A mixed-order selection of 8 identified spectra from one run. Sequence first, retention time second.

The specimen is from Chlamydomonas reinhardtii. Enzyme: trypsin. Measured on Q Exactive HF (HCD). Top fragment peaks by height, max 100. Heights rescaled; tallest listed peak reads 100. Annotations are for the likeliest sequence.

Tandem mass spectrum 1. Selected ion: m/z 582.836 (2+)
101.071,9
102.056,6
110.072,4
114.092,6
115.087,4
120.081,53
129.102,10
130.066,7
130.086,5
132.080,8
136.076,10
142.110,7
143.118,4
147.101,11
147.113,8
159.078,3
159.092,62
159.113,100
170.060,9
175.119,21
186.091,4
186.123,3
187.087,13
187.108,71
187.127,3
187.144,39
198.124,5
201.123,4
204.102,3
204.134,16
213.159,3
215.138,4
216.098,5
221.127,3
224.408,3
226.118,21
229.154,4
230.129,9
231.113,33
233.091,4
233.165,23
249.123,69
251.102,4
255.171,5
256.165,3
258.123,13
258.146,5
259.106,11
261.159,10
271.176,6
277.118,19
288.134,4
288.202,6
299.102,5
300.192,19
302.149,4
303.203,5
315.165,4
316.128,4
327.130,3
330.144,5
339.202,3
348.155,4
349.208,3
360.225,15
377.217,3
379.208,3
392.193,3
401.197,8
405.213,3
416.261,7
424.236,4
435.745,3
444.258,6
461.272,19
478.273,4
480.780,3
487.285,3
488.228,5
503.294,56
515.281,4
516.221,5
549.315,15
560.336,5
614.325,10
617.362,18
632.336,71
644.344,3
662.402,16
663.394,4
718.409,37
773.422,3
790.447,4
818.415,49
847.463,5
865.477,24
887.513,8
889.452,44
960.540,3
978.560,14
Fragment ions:
- y1, 147.113
- y2, 204.134
- y3, 303.203
- y4, 360.225
- y5, 461.272
- y6, 560.336
- y7, 617.362
- y8, 718.409
- y9, 865.477
- y10, 978.560
- b2, 187.108
- b3, 300.192
- y1-H2O, 129.102
- y1-NH3, 130.086
- y2-H2O, 186.123
- y9-H2O, 847.463
- y9-H2O^2, 424.236
- y10-H2O^2, 480.780
- a2, 159.113
- internal-TGV, 258.146
- internal-GVTG, 315.165
- internal-FTGV, 405.213
- imm(F), 120.081
Potential peptides:
- SVLFTGVTGVGK - confident, 99%
Apparently also in the isolation window: EFAWESQLR (2+, m/z 583.29): y1 175.119, b2 277.118, y2 288.202, b3 348.155, y3 416.261, y4 503.294, y5 632.336, y6 818.415, y7 889.452
RT (min): 92.2

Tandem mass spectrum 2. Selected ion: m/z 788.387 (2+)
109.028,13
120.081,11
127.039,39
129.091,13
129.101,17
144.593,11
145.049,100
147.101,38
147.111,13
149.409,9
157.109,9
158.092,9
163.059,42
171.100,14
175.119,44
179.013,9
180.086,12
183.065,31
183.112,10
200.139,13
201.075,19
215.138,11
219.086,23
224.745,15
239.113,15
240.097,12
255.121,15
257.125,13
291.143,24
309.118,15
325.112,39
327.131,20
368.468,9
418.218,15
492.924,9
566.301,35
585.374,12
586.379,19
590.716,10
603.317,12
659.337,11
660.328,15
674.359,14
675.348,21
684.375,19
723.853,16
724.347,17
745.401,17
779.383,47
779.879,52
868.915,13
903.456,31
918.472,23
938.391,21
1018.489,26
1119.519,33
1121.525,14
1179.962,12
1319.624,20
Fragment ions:
- y1, 175.119
- y6, 603.317
- y7, 674.359
- y8, 745.401
- y10, 903.456
- y11, 1018.489
- y12, 1119.519
- y14^2, 660.328
- y15^2, 724.347
- b2, 257.125
- y1-H2O, 157.109
- y1-NH3, 158.092
- b2-H2O, 239.113
- b2-NH3, 240.097
- b3-NH3, 327.131
- p-H2O^2, 779.383
- p-NH3^2, 779.879
Potential peptides:
- QQSLTDSAAAASAAQR - probable, 90%
RT (min): 25.8

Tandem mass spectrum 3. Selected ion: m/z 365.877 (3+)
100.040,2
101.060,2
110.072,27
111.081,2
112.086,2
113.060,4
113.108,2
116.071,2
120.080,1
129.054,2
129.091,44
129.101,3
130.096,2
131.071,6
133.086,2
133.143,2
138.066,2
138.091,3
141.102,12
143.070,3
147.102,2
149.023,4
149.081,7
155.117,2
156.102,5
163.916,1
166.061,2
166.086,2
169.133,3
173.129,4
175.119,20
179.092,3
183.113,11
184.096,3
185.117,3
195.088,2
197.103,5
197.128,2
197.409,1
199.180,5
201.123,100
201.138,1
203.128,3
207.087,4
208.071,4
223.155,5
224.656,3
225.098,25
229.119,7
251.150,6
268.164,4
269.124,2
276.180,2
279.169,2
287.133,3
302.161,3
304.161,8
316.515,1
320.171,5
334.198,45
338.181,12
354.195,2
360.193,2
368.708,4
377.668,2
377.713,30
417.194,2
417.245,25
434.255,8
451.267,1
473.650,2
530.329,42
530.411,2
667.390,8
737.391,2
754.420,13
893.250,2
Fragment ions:
- y1, 175.119
- y2, 304.161
- y3, 417.245
- y4, 530.329
- y5, 667.390
- y5^2, 334.198
- y6, 754.420
- y6^2, 377.713
- y7^2, 434.255
- b2, 229.119
- y2-NH3, 287.133
- y6-NH3, 737.391
- y6-H2O^2, 368.708
- a2, 201.123
- internal-SH-CO, 197.103
- internal-SH-H2O, 207.087
- internal-HL-CO, 223.155
- internal-SH, 225.098
- internal-HL, 251.150
- internal-ISH-H2O, 320.171
- internal-ISH, 338.181
- internal-LISH, 451.267
- imm(H), 110.072
- imm(R-NH3), 112.086
Potential peptides:
- DLISHLLER - confident, 99%
RT (min): 109.1

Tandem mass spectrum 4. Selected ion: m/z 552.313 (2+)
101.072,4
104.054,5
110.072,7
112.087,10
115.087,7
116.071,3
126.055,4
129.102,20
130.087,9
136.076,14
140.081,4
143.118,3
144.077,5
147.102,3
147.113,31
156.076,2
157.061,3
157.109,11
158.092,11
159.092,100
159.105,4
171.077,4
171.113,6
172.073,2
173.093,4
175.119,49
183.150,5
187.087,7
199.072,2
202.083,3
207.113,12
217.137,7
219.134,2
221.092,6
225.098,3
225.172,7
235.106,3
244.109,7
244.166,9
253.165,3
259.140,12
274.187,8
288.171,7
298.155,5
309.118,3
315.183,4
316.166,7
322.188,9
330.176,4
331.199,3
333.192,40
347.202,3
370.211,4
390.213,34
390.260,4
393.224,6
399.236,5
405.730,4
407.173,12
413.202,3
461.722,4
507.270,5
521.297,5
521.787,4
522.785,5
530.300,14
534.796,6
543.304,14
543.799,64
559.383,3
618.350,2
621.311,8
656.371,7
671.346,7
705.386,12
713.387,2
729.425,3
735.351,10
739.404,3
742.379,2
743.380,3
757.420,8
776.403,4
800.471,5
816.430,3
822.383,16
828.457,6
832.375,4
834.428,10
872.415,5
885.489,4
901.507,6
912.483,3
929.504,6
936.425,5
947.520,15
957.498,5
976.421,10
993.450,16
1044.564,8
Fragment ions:
- y1, 175.119
- y3, 347.202
- y6, 618.350
- y7, 705.386
- y8, 834.428
- y9, 947.520
- b3, 399.236
- b6, 656.371
- b7, 757.420
- b8, 828.457
- b9, 929.504
- y1-H2O, 157.109
- y1-NH3, 158.092
- y2-NH3, 259.140
- y3-NH3, 330.176
- y8-H2O, 816.430
- b2-NH3, 253.165
- b7-H2O, 739.404
- b7-H2O^2, 370.211
- b8-H2O^2, 405.730
- b9-NH3, 912.483
- a7, 729.425
- a9, 901.507
- p-H2O^2, 543.304
- p-NH3^2, 543.799
- imm(R-NH3), 112.087
Potential peptides:
- RLESGLTATR - confident, 99%
RT (min): 9.4

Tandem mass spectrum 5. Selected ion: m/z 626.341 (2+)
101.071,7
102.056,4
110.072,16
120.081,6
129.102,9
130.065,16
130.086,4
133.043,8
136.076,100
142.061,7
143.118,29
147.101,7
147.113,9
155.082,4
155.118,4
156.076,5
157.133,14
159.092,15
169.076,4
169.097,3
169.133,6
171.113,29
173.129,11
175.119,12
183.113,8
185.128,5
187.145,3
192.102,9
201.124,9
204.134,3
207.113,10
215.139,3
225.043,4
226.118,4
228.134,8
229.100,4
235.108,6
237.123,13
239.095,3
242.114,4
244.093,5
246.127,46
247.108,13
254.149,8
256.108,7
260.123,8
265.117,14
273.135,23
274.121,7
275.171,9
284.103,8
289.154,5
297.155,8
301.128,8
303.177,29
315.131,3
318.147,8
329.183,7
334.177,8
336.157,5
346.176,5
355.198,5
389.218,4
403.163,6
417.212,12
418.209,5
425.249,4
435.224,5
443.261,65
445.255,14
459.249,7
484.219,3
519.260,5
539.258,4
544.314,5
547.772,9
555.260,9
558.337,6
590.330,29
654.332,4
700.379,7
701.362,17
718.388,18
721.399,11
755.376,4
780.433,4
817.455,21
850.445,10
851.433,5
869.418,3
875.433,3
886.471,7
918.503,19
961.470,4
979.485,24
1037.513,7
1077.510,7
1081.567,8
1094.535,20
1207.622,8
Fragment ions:
- y1, 147.113
- y3, 275.171
- y5, 443.261
- y6, 590.330
- y7, 718.388
- y8, 817.455
- y9, 918.503
- y10, 1081.567
- b2, 171.113
- b3, 334.177
- b4, 435.224
- y1-H2O, 129.102
- y1-NH3, 130.086
- y2-NH3, 201.124
- y4-NH3, 329.183
- y7-NH3, 701.362
- b4-H2O, 417.212
- a2, 143.118
- internal-PAG, 226.118
- internal-PAGA, 297.155
- internal-AYT-H2O, 318.147
- internal-AYT, 336.157
- imm(Q), 101.071
- imm(F), 120.081
- imm(Y), 136.076
Potential peptides:
- VAYTVQFPAGAK - confident, 99%
Apparently also in the isolation window: NWTGTIIGPANTVHDQR (3+, m/z 627.32): y1 175.119, b2 301.128, y2 303.177, y4 555.260, y5 654.332, y6 755.376, y7 869.418, y9 1037.513, y10 1094.535, y11 1207.622
RT (min): 79.9

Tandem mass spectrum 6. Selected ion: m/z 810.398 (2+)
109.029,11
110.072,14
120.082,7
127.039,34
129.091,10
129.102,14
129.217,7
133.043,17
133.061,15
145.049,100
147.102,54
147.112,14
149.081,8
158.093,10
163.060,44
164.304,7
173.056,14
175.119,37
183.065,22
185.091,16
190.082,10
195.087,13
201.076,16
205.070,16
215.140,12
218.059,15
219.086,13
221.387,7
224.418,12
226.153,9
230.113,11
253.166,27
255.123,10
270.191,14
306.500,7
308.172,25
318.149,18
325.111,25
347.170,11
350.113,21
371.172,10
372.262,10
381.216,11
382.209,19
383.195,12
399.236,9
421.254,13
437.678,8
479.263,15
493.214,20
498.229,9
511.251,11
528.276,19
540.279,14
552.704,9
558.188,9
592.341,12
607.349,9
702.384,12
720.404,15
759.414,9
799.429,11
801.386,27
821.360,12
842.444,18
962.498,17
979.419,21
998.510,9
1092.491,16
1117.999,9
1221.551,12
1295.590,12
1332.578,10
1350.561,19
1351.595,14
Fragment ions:
- y1, 175.119
- y4, 493.214
- y7, 821.360
- y9, 979.419
- y10, 1092.491
- y11, 1221.551
- b2, 270.191
- b3, 399.236
- b4, 528.276
- b7, 799.429
- b9, 998.510
- y1-NH3, 158.093
- y12-H2O, 1332.578
- b2-NH3, 253.166
- b3-NH3, 382.209
- b4-NH3, 511.251
- p-H2O^2, 801.386
- internal-SAA, 230.113
- imm(C(cam)), 133.043
Potential peptides:
- LREELSAAQEC[Carbamidomethyl]ASR - confident, 99%
RT (min): 21.2

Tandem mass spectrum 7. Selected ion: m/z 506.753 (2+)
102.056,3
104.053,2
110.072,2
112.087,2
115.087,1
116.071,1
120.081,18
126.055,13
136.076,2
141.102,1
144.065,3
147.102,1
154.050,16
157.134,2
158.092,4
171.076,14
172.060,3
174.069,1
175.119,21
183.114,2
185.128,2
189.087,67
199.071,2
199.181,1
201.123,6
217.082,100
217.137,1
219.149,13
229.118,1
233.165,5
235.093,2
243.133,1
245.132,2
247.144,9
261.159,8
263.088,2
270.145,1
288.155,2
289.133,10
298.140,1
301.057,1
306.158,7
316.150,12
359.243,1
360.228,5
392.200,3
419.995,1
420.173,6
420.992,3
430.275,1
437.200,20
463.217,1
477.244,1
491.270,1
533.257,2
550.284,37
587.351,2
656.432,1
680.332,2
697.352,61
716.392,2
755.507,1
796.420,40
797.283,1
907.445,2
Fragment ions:
- y1, 175.119
- y2, 306.158
- y3, 437.200
- y4, 550.284
- y5, 697.352
- y6, 796.420
- b2, 217.082
- b3, 316.150
- b4, 463.217
- y1-NH3, 158.092
- y2-NH3, 289.133
- y3-NH3, 420.173
- y4-NH3, 533.257
- y5-NH3, 680.332
- y7-H2O, 907.445
- b2-H2O, 199.071
- b3-H2O, 298.140
- a2, 189.087
- a3, 288.155
- internal-EV-CO, 201.123
- internal-LM-CO, 217.137
- internal-VF-CO, 219.149
- internal-EV, 229.118
- internal-FL-CO, 233.165
- internal-MM-CO, 235.093
- internal-LM, 245.132
- internal-VF, 247.144
- internal-FL, 261.159
- internal-MM, 263.088
- internal-VFL, 360.228
- internal-FLM, 392.200
- internal-VFLM, 491.270
- imm(E), 102.056
- imm(M), 104.053
- imm(R-NH3), 112.087
- imm(F), 120.081
Potential peptides:
- SEVFLMMR - confident, 99%
RT (min): 96.3

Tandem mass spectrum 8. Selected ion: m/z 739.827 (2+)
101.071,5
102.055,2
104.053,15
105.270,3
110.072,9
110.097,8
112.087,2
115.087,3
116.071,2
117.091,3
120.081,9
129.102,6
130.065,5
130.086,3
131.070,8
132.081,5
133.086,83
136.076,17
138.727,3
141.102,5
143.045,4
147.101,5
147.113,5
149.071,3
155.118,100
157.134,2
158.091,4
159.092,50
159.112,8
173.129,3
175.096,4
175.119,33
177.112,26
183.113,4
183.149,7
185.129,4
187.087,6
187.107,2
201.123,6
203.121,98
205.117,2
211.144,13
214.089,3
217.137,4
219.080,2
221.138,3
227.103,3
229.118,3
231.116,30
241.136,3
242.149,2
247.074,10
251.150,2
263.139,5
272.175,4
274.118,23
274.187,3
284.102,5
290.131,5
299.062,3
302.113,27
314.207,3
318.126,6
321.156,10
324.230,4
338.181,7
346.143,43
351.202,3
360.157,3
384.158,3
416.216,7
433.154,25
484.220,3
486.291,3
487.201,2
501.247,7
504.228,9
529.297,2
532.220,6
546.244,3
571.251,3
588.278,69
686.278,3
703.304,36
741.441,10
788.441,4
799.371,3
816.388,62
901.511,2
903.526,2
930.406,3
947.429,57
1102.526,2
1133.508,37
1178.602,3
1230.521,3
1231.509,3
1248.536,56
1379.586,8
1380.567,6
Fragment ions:
- y1, 175.119
- y2, 338.181
- y3, 501.247
- y4, 588.278
- y5, 703.304
- y6, 816.388
- y7, 947.429
- y8, 1133.508
- y9, 1248.536
- y10, 1379.586
- b2, 231.116
- b3, 346.143
- b4, 532.220
- y1-NH3, 158.091
- y2-NH3, 321.156
- y3-NH3, 484.220
- y4-NH3, 571.251
- y5-NH3, 686.278
- y7-NH3, 930.406
- y9-H2O, 1230.521
- y9-NH3, 1231.509
- a2, 203.121
- a4, 504.228
- internal-LD-CO, 201.123
- internal-MD-CO, 219.080
- internal-LD, 229.118
- internal-MD, 247.074
- internal-DW-CO, 274.118
- internal-WM-CO, 290.131
- internal-DW, 302.113
- internal-WM, 318.126
- internal-MLD, 360.157
- internal-MDW, 433.154
- imm(M), 104.053
- imm(R-NH3), 112.087
- imm(Y), 136.076
- imm(W), 159.092
Potential peptides:
- VMDWMLDSYYR - confident, 99%
RT (min): 114.4